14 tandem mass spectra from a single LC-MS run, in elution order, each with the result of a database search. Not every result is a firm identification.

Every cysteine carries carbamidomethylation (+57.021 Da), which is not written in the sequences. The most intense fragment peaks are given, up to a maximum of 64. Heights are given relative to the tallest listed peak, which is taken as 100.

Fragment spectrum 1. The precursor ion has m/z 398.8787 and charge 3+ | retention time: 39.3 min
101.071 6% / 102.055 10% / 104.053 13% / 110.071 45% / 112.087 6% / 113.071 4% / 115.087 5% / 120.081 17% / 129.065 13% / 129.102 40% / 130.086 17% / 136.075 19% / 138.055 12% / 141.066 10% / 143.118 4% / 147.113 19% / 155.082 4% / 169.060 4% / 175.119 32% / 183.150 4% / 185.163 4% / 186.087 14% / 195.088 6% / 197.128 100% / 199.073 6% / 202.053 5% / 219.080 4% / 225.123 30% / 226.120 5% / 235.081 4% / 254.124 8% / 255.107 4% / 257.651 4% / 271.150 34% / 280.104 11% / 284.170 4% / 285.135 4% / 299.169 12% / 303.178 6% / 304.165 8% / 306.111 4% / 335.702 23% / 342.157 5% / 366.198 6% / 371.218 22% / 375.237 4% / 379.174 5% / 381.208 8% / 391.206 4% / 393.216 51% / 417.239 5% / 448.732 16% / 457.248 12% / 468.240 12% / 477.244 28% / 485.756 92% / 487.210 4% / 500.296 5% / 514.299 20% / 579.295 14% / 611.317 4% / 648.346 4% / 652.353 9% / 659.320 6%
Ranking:
#1 [Gln->pyro-Glu]-QLGVSYFLER (confidence 50%)
#2 none of these (confidence 50%)
Labelled peaks: 197.128 [a2+]; 485.756 [y8++]; 175.119 [y1+]; 225.123 [b2+]; 477.244 [y8-NH3++]; 136.075 [imm(Y)]; 120.081 [imm(F)]; 448.732 [y7-NH3++]; 468.240 [b5+]; 457.248 [y7++]; 102.055 [imm(E)]; 381.208 [b4+]; 304.165 [y2+]; 112.087 [imm(R-NH3)]; 101.071 [imm(Q)]; 417.239 [y3+]

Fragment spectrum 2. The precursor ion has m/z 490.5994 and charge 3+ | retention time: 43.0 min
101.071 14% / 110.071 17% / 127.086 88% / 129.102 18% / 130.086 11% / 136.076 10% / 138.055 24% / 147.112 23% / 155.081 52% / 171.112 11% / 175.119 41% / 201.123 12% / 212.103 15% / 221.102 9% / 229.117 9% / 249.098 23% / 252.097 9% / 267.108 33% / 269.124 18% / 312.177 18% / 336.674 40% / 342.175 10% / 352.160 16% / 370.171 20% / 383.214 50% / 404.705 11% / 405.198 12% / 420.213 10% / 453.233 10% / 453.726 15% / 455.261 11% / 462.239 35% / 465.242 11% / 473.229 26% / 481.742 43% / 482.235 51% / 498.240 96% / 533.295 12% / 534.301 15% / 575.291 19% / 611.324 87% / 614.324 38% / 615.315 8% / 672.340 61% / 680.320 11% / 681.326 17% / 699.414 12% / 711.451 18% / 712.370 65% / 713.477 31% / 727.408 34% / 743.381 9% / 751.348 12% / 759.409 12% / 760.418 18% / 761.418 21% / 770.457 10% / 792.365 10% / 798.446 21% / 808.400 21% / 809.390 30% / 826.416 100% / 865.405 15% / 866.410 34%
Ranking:
#1 LRADTGIAPGQNTR (confidence 90%)
Labelled peaks: 127.086 [b2-NH3++]; 672.340 [y6+]; 175.119 [y1+]; 336.674 [y6++]; 614.324 [b6+]; 727.408 [b7+]; 798.446 [b8+]; 575.291 [y5+]; 101.071 [imm(Q)]; 699.414 [a7+]; 743.381 [y7+]

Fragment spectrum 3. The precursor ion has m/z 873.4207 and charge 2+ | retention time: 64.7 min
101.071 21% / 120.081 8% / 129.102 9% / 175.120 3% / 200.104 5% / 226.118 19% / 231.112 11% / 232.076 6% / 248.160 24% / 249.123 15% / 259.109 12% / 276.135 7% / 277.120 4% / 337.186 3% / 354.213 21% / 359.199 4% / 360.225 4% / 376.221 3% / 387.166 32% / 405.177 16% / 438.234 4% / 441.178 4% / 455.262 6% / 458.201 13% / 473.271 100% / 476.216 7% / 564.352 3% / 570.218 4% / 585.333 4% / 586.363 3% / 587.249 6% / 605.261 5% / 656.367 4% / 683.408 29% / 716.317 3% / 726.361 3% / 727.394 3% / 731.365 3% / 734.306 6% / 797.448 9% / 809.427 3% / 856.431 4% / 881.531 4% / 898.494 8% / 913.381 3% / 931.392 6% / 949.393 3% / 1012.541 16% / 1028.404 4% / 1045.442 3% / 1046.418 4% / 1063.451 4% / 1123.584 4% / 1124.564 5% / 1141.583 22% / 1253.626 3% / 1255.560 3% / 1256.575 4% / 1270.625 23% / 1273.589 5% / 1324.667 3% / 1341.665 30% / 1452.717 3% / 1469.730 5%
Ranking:
#1 EFQAEENTNPLPQKT (confidence 99%)
Labelled peaks: 473.271 [y4+]; 387.166 [b3-H2O+]; 1341.665 [y12+]; 683.408 [y6+]; 248.160 [y2+]; 1270.625 [y11+]; 1141.583 [y10+]; 354.213 [internal PQK]; 101.071 [imm(Q)]; 226.118 [internal PQ]; 405.177 [b3+]; 1012.541 [y9+]; 249.123 [a2+]; 458.201 [b4-H2O+]; 259.109 [b2-H2O+]; 797.448 [y7+]; 120.081 [imm(F)]; 898.494 [y8+]; 476.216 [b4+]; 276.135 [internal FQ]; 931.392 [b8-H2O+]; 587.249 [b5-H2O+]; 455.262 [y4-H2O+]; 734.306 [b6+]; 200.104 [internal QA]; 1469.730 [y13+]; 1273.589 [b11+]; 605.261 [b5+]; 1124.564 [y10-NH3+]; 1063.451 [b9+]; 1046.418 [b9-NH3+]; 359.199 [y3-NH3+]; 277.120 [b2+]; 1123.584 [y10-H2O+]; 376.221 [y3+]; 1452.717 [y13-NH3+]; 726.361 [y13-H2O++]; 1045.442 [b9-H2O+]; 949.393 [b8+]; 586.363 [y5+]; 1255.560 [b11-H2O+]; 1253.626 [y11-NH3+]; 564.352 [internal PLPQK]

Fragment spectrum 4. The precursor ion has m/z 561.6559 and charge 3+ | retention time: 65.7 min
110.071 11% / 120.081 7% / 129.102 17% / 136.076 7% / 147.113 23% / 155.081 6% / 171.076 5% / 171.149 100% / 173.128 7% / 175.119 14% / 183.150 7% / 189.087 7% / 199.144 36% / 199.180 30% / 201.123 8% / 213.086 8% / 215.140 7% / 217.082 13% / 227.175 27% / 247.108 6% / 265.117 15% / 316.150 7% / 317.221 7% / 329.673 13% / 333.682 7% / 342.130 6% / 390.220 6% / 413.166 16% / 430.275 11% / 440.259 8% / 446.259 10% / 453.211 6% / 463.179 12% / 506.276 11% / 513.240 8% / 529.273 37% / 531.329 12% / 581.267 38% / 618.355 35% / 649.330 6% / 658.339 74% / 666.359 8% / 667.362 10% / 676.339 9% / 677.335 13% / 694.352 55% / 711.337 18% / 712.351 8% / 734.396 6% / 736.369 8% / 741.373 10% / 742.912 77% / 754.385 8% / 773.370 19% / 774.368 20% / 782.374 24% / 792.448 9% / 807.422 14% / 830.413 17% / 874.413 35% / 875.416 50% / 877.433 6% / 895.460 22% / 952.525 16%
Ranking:
#1 VVTVRPGENISTLAAR (confidence 90%)
Labelled peaks: 171.149 [a2+]; 742.912 [y14++]; 199.144 [b2+]; 618.355 [y6+]; 952.525 [b9+]; 175.119 [y1+]; 531.329 [y5+]; 430.275 [y4+]; 792.448 [y15++]; 734.396 [y14-NH3++]

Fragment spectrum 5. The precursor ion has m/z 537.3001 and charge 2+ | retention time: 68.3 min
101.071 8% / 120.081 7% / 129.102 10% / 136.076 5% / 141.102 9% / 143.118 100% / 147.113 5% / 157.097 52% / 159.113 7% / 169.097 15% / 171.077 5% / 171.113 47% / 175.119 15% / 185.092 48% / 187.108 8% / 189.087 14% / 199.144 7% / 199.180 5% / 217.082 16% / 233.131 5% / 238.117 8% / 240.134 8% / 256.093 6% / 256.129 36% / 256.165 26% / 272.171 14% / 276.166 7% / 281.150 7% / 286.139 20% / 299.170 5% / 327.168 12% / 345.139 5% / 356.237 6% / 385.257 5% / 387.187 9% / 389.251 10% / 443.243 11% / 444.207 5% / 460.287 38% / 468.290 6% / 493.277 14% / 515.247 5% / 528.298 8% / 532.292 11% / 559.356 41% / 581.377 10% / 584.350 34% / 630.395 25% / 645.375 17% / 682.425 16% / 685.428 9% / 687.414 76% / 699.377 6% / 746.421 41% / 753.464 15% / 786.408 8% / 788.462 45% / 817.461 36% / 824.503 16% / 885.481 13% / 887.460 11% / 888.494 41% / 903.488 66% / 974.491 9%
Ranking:
#1 GLDTGAVALTR (confidence 99%)
Labelled peaks: 143.118 [a2+]; 687.414 [y7+]; 903.488 [y9+]; 171.113 [b2+]; 788.462 [y8+]; 559.356 [y5+]; 460.287 [y4+]; 630.395 [y6+]; 286.139 [b3+]; 217.082 [internal DT]; 175.119 [y1+]; 189.087 [internal DT-CO]; 885.481 [y9-H2O+]; 443.243 [y9-H2O++]; 389.251 [y3+]; 387.187 [b4+]; 528.298 [parent-H2O++]; 276.166 [y2+]; 299.170 [internal GAVA]; 515.247 [b6+]; 444.207 [b5+]; 345.139 [internal DTGA]
Likely also present: SPAATLM[Oxidation]IPR (2+, m/z 536.80): 185.092 [b2+]; 256.129 [b3+]; 272.171 [y2+]; 327.168 [b4+]; 385.257 [y3+]; 532.292 [y4+]; 645.375 [y5+]; 746.421 [y6+]; 817.461 [y7+]; 888.494 [y8+]

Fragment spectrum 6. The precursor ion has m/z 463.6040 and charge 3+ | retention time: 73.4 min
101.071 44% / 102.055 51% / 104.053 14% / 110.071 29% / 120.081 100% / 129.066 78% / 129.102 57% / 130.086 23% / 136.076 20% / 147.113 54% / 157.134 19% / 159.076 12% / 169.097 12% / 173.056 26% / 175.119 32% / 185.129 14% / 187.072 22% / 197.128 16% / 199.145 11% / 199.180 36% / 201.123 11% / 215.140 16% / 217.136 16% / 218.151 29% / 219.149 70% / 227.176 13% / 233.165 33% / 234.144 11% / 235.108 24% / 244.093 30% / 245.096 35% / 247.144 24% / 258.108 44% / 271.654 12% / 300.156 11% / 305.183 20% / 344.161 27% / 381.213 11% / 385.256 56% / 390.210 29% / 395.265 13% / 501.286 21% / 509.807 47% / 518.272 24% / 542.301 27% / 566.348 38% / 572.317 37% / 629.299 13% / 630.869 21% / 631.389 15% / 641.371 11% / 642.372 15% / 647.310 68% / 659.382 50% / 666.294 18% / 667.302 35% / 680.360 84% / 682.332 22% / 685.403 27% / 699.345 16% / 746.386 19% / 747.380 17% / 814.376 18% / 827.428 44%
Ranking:
#1 AGEITLRPFVSAK (confidence 99%)
Labelled peaks: 120.081 [imm(F)]; 129.066 [b2+]; 129.102 [y1-H2O+]; 147.113 [y1+]; 102.055 [imm(E)]; 659.382 [y12++]; 509.807 [y9++]; 258.108 [b3+]; 101.071 [a2+]; 566.348 [y10++]; 218.151 [y2+]; 130.086 [y1-NH3+]; 630.869 [y11++]; 305.183 [y3+]; 300.156 [internal GEI]; 201.123 [y2-NH3+]

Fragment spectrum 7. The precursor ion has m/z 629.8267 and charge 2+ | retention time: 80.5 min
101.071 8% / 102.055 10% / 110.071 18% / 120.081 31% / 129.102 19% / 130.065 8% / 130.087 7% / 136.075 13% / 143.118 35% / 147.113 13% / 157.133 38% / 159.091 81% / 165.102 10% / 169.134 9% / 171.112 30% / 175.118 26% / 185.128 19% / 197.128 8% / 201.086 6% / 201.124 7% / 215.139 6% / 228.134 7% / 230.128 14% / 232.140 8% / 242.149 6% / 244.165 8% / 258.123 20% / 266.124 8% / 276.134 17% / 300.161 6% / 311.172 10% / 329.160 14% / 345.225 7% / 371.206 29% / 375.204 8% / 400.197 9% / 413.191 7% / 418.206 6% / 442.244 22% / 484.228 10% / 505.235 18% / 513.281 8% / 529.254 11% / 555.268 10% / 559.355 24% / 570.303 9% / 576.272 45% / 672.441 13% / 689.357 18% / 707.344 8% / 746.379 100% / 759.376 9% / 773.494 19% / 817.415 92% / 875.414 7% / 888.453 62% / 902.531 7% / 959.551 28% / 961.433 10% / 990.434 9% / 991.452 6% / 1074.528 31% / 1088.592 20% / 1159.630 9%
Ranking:
#1 AIWAAGIASAGDR (confidence 90%)
Labelled peaks: 746.379 [y8+]; 817.415 [y9+]; 159.091 [imm(W)]; 888.453 [y10+]; 576.272 [y6+]; 157.133 [a2+]; 143.118 [internal GI-CO]; 1074.528 [y11+]; 171.112 [internal GI]; 371.206 [b3+]; 175.118 [y1+]; 442.244 [b4+]; 258.123 [internal WA]; 185.128 [b2+]; 689.357 [y7+]; 505.235 [y5+]; 230.128 [internal WA-CO]; 329.160 [internal WAA]; 529.254 [y11-NH3++]; 570.303 [b6+]; 400.197 [y4-H2O+]; 513.281 [b5+]; 418.206 [y4+]; 242.149 [internal AGI]

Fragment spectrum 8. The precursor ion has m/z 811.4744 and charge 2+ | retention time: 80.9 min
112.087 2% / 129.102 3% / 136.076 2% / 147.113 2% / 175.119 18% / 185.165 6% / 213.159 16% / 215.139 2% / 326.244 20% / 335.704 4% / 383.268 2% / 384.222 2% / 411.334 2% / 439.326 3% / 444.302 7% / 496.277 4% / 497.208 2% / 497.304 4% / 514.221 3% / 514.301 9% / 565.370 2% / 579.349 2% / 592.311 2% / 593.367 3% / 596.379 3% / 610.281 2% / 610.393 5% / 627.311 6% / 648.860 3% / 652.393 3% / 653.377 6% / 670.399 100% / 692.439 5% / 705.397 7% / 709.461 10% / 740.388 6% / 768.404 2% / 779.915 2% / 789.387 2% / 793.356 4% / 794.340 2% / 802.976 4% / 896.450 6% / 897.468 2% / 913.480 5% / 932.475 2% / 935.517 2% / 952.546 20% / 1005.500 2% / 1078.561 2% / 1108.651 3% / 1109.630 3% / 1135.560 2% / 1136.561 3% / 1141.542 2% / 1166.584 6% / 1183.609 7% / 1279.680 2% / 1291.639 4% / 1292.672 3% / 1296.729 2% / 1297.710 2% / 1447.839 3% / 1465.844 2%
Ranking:
#1 VILIGNVGADPEIRR (confidence 99%)
Labelled peaks: 670.399 [y5+]; 326.244 [b3+]; 952.546 [b10+]; 175.119 [y1+]; 213.159 [b2+]; 709.461 [b7+]; 444.302 [y3+]; 705.397 [y13++]; 1183.609 [y11+]; 653.377 [y5-NH3+]; 185.165 [a2+]; 1166.584 [y11-NH3+]; 896.450 [y8-NH3+]; 692.439 [b7-NH3+]; 913.480 [y8+]; 610.393 [b6+]; 439.326 [b4+]; 1447.839 [b14+]; 652.393 [y5-H2O+]; 593.367 [b6-NH3+]; 648.860 [y12++]; 935.517 [b10-NH3+]; 112.087 [imm(R-NH3)]; 768.404 [y6-NH3+]; 411.334 [a4+]; 1279.680 [y12-NH3+]; 384.222 [internal IGNV]; 592.311 [y11++]

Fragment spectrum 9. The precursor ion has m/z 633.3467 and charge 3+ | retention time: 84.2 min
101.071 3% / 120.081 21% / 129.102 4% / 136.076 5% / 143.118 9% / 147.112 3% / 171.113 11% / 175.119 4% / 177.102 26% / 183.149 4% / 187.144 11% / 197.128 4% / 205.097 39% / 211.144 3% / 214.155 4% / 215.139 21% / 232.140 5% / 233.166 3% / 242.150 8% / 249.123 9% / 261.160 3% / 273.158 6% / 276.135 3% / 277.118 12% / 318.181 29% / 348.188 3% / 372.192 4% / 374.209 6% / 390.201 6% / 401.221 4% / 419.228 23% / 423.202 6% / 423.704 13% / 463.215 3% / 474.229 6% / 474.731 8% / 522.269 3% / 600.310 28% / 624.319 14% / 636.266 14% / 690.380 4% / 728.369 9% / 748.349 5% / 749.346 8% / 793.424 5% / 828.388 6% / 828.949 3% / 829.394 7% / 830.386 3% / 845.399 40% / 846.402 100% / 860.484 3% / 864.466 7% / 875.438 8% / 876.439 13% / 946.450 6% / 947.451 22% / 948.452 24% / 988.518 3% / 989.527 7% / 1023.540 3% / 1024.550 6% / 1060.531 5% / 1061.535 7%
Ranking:
#1 VAAAFAARPDAGVIQLDGR (confidence 90%)
Labelled peaks: 120.081 [imm(F)]; 171.113 [b2+]; 143.118 [a2+]; 242.150 [b3+]; 864.466 [y17++]; 232.140 [y2+]; 793.424 [y15++]; 214.155 [a3+]; 175.119 [y1+]; 101.071 [imm(Q)]; 828.949 [y16++]; 1023.540 [b11-H2O+]
Likely also present: GFLTPLGDDNSK (2+, m/z 632.31): 147.112 [y1+]; 205.097 [b2+]; 318.181 [b3+]; 348.188 [y3+]; 419.228 [b4+]; 463.215 [y4+]; 748.349 [y7+]; 845.399 [y8+]; 946.450 [y9+]

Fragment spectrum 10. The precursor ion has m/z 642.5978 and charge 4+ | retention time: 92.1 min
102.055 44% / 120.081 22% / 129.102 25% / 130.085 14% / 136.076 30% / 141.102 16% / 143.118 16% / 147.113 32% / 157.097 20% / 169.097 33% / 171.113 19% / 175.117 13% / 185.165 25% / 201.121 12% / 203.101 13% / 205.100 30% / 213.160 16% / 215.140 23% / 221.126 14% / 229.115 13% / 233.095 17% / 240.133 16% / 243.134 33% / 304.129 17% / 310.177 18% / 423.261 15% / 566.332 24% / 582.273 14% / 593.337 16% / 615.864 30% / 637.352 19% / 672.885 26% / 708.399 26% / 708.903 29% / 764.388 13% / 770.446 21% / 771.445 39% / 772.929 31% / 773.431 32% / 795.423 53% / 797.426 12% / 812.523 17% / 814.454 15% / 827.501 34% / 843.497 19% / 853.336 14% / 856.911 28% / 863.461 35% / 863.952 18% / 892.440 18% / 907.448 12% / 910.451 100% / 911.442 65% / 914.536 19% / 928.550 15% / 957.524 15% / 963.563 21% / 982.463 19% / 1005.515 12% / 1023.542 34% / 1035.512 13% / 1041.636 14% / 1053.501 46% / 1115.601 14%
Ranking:
#1 AVTHALKELPAVNAEIDGTDVIYK (confidence 99%)
Labelled peaks: 910.451 [y8+]; 795.423 [y7+]; 102.055 [imm(E)]; 1023.542 [y9+]; 773.431 [b15++ isotope]; 147.113 [y1+]; 772.929 [b15++]; 136.076 [imm(Y)]; 615.864 [b12++]; 708.903 [b14++ isotope]; 708.399 [b14++]; 672.885 [b13++]; 129.102 [y1-H2O+]; 566.332 [b11++]; 963.563 [b9+]; 171.113 [b2+]; 637.352 [y5+]; 310.177 [y2+]; 892.440 [y8-H2O+]; 593.337 [b6+]; 143.118 [a2+]; 423.261 [y3+]; 130.085 [y1-NH3+]; 1005.515 [y9-H2O+]

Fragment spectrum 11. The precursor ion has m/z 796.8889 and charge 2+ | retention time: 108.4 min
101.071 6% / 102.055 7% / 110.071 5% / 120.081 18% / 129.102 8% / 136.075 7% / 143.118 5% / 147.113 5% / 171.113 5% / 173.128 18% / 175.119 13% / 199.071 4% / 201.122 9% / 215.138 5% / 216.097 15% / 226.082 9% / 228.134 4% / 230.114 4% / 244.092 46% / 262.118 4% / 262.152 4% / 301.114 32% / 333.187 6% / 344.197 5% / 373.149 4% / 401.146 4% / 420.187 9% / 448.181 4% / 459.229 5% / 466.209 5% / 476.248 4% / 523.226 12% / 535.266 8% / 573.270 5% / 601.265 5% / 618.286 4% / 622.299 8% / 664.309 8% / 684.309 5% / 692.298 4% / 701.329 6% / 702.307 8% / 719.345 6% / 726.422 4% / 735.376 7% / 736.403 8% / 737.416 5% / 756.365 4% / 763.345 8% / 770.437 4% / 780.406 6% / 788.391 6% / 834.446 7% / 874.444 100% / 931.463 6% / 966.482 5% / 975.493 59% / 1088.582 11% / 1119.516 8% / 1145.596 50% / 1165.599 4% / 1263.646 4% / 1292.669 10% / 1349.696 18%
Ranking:
#1 NEGFGLTPLEAMASR (confidence 99%)
Labelled peaks: 874.444 [y8+]; 975.493 [y9+]; 1145.596 [y11+]; 244.092 [b2+]; 301.114 [b3+]; 1349.696 [y13+]; 120.081 [imm(F)]; 216.097 [a2+]; 175.119 [y1+]; 1088.582 [y10+]; 1292.669 [y12+]; 226.082 [b2-H2O+]; 420.187 [a4+]; 535.266 [y5+]; 702.307 [b7-NH3+]; 664.309 [y6+]; 102.055 [imm(E)]; 701.329 [b7-H2O+]; 333.187 [y3+]; 601.265 [b6-NH3+]; 143.118 [internal GL-CO]; 171.113 [internal GL]; 215.138 [internal LT]; 448.181 [b4+]; 262.152 [y2+]; 618.286 [b6+]; 262.118 [internal GFG]

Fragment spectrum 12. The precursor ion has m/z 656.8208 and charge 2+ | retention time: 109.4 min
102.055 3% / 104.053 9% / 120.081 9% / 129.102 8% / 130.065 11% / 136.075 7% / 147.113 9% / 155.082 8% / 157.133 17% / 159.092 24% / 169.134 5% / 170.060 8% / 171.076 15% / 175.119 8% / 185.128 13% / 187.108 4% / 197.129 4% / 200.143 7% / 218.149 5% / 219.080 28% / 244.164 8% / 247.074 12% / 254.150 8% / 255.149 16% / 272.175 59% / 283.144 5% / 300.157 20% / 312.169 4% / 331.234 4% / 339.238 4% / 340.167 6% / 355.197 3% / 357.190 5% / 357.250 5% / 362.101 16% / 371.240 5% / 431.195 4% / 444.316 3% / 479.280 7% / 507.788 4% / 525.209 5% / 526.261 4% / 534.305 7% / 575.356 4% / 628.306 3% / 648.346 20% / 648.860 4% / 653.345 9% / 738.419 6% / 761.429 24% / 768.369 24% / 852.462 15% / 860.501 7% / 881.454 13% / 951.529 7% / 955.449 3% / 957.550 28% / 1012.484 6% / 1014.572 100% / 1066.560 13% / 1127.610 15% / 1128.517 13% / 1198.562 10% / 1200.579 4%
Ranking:
#1 DMDVNYMLLAK (confidence 99%)
Labelled peaks: 219.080 [a2+]; 362.101 [b3+]; 852.462 [y7+]; 1066.560 [y9+]; 247.074 [b2+]; 147.113 [y1+]; 104.053 [imm(M)]; 129.102 [y1-H2O+]; 136.075 [imm(Y)]; 951.529 [y8+]; 738.419 [y6+]; 218.149 [y2+]; 575.356 [y5+]; 331.234 [y3+]; 444.316 [y4+]
Likely also present: IADMLDMAYIR (2+, m/z 656.32): 175.119 [y1+]; 185.128 [b2+]; 300.157 [b3+]; 431.195 [b4+]; 653.345 [y5+]; 768.369 [y6+]; 881.454 [y7+]; 1198.562 [y10+]

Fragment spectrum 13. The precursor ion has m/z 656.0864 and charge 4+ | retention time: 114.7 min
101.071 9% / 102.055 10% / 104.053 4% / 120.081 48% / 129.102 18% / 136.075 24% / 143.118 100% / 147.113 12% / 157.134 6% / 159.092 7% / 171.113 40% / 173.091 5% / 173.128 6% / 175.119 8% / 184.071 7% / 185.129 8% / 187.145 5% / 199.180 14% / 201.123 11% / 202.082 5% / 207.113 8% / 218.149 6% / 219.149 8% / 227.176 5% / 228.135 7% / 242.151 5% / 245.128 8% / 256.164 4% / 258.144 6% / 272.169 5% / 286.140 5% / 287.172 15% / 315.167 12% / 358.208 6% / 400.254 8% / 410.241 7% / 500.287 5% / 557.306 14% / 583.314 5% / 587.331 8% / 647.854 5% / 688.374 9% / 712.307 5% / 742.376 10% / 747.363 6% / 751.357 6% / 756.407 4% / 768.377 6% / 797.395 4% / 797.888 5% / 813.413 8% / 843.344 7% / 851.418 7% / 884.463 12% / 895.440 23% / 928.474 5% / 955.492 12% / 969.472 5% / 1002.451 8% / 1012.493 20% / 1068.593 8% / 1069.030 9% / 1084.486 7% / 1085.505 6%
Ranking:
#1 AVGSGLLSFPVTHFDDQLKFDEAK (confidence 90%)
Labelled peaks: 143.118 [a2+]; 120.081 [imm(F)]; 171.113 [b2+]; 895.440 [y15++]; 1012.493 [y17++]; 129.102 [y1-H2O+]; 287.172 [a4+]; 199.180 [internal LL-CO]; 147.113 [y1+]; 315.167 [b4+]; 201.123 [y2-NH3+]; 102.055 [imm(E)]; 1069.030 [y18++]; 101.071 [imm(Q)]; 245.128 [internal FP]; 813.413 [b16-H2O++]; 228.135 [b3+]; 184.071 [internal GSG-H2O]; 218.149 [y2+]; 258.144 [internal SGL]; 242.151 [internal QL]; 202.082 [internal GSG]; 227.176 [internal LL]; 797.395 [y13++]

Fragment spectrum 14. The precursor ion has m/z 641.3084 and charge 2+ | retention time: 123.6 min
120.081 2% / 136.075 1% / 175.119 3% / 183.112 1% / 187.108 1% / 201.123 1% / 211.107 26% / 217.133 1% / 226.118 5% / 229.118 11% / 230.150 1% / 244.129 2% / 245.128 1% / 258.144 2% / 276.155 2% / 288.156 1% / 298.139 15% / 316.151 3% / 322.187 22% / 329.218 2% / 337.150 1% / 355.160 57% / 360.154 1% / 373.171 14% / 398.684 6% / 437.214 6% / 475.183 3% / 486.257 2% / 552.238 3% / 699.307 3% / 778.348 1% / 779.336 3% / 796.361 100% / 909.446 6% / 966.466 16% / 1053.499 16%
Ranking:
#1 [Acetyl]-SVSGLPFDDFR (confidence 99%)
Labelled peaks: 796.361 [y6+]; 355.160 [b4-H2O+]; 211.107 [b2-H2O+]; 322.187 [y2+]; 966.466 [y8+]; 1053.499 [y9+]; 298.139 [b3-H2O+]; 373.171 [b4+]; 229.118 [b2+]; 398.684 [y6++]; 437.214 [y3+]; 909.446 [y7+]; 226.118 [internal VSG-H2O]; 699.307 [y5+]; 316.151 [b3+]; 175.119 [y1+]; 779.336 [y6-NH3+]; 475.183 [internal PFDD]; 552.238 [y4+]; 120.081 [imm(F)]; 244.129 [internal VSG]; 258.144 [internal SGL]; 486.257 [b5+]; 201.123 [a2+]; 187.108 [internal VS]; 217.133 [internal PF-CO]; 778.348 [y6-H2O+]; 288.156 [a3+]; 245.128 [internal PF]; 360.154 [internal PFD]

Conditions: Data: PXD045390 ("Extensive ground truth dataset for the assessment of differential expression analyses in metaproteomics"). Proteins were subjected to digestion with trypsin. For these measurements the instrument was Orbitrap Exploris 480 and fragmentation was done by HCD.